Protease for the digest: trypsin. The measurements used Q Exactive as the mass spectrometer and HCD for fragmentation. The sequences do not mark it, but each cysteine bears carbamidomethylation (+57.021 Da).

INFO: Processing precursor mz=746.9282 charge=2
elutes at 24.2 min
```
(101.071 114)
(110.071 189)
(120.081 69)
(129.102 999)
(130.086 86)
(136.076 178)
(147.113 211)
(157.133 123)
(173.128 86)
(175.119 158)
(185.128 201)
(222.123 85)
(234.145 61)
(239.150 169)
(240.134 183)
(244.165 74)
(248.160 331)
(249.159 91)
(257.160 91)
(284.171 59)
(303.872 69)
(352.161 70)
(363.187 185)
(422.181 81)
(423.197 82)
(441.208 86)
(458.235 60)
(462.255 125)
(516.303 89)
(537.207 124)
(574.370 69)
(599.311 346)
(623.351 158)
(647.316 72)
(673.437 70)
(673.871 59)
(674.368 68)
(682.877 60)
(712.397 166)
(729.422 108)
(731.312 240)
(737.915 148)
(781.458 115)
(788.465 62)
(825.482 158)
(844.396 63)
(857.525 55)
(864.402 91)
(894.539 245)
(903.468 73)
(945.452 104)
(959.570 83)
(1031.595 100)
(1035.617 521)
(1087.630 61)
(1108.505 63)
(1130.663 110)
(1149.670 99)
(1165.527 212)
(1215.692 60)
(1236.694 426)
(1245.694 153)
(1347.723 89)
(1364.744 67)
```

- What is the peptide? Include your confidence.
    KQSNPLLIHVDTK, probability 99%

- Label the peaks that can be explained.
  147.113 = y1, 248.160 = y2, 363.187 = y3, 462.255 = y4, 599.311 = y5, 712.397 = y6, 825.482 = y7, 1035.617 = y9, 1149.670 = y10, 1236.694 = y11, 1364.744 = y12, 682.877 = y12 2+, 257.160 = b2, 458.235 = b4, 781.458 = b7, 894.539 = b8, 1031.595 = b9, 516.303 = b9 2+, 1130.663 = b10, 1245.694 = b11, 623.351 = b11 2+, 673.871 = b12 2+, 129.102 = y1-H2O, 130.086 = y1-NH3, 1347.723 = y12-NH3, 674.368 = y12-NH3 2+, 239.150 = b2-H2O, 240.134 = b2-NH3, 441.208 = b4-NH3, 737.915 = precursor-H2O 2+, 352.161 = int. HVD, 574.370 = int. PLLIH, 673.437 = int. PLLIHV, 101.071 = imm Q, 110.071 = imm H

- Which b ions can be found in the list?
  b2, b4, b7, b8, b9, b10, b11 and b12.

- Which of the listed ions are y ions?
  y1, y2, y3, y4, y5, y6, y7, y9, y10, y11 and y12.

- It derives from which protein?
  Prolyl endopeptidase (PREP, P48147), residues 665 to 677.